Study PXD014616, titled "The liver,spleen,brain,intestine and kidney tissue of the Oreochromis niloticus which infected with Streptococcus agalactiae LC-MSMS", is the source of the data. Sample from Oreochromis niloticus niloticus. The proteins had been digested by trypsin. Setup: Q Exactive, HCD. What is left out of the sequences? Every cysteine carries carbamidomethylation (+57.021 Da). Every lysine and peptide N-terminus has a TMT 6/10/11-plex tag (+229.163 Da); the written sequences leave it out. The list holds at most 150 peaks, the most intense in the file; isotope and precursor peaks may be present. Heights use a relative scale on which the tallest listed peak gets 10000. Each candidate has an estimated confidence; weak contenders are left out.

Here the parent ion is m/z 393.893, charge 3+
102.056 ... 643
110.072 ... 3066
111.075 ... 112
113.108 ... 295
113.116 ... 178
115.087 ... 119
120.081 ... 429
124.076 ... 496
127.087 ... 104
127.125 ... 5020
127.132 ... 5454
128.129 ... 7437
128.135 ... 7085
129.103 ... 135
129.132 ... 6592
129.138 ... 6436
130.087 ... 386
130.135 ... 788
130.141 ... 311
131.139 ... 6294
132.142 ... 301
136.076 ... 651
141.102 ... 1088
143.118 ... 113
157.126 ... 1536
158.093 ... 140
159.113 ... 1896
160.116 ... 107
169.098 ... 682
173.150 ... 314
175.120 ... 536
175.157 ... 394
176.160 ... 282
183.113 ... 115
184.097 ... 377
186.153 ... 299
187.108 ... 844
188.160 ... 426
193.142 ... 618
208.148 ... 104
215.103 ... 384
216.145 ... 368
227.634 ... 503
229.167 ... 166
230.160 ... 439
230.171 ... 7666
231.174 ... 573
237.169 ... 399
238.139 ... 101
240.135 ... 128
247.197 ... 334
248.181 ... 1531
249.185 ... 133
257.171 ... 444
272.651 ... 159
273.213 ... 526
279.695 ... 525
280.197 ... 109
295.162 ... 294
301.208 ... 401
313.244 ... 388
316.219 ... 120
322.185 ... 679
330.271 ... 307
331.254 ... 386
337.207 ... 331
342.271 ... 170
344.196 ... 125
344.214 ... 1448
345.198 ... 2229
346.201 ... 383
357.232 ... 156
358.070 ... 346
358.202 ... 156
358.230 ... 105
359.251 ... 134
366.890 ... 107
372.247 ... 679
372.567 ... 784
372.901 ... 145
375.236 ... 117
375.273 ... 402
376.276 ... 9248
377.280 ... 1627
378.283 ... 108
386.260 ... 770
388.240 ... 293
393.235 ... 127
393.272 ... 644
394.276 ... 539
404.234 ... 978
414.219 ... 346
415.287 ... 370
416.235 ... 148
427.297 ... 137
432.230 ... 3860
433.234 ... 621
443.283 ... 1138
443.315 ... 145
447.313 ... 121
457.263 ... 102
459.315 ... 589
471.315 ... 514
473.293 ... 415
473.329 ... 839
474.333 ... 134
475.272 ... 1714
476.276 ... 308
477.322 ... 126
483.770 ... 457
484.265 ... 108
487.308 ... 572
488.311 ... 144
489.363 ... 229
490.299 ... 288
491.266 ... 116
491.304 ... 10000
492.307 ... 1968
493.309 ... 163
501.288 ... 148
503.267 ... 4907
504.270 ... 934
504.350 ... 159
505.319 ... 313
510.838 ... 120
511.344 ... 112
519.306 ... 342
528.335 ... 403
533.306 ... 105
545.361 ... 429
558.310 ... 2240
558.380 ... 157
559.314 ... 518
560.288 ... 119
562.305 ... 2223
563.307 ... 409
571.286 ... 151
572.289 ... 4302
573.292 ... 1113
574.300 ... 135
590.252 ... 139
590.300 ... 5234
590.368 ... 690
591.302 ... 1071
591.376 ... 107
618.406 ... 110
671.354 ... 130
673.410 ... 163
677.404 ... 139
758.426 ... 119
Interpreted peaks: 376.276 [y1 +K]; 491.304 [y2 +D]; 590.368 [y3 +V]; 677.404 [y4 +S]; 345.198 [b1 +D]; 432.230 [b2 +S]; 503.267 [b3 +A]; 590.300 [b4 +S]; 359.251 [y1-NH3]; 473.293 [y2-H2O]; 414.219 [b2-H2O]; 572.289 [b4-H2O]; 671.354 [b5-H2O]; 404.234 [a2]; 475.272 [a3]; 562.305 [a4]; 159.113 [internal-SV-CO]; 169.098 [internal-SV-H2O]; 187.108 [internal-SV]; 215.103 [internal-VD]; 230.171 [cleaved tag]; 127.125 [reporter]; 127.132 [reporter]; 128.129 [reporter]; 128.135 [reporter]; 129.132 [reporter]; 129.138 [reporter]; 130.135 [reporter]; 130.141 [reporter]; 131.139 [reporter]; 132.142 [reporter 13C]; 160.116 [internal-SV-CO 13C]; 231.174 [cleaved tag 13C]; 346.201 [b1 13C]; 377.280 [y1 13C]; 378.283 [y1 13C2]; 433.234 [b2 13C]; 476.276 [a3 13C]; 492.307 [y2 13C]; 493.309 [y2 13C2]; 504.270 [b3 13C]; 563.307 [a4 13C]; 573.292 [b4-H2O 13C]; 574.300 [b4-H2O 13C2]; 591.302 [b4 13C]; 591.376 [y3 13C]
What it could be: {"DSASVDK": "99%"}
Modified residues: only the fixed ones
Protein match: Heterogeneous nuclear ribonucleoprotein A/B (HNRNPAB, I3K6A0)
Species: Oreochromis niloticus
Order not shown by the fragments: none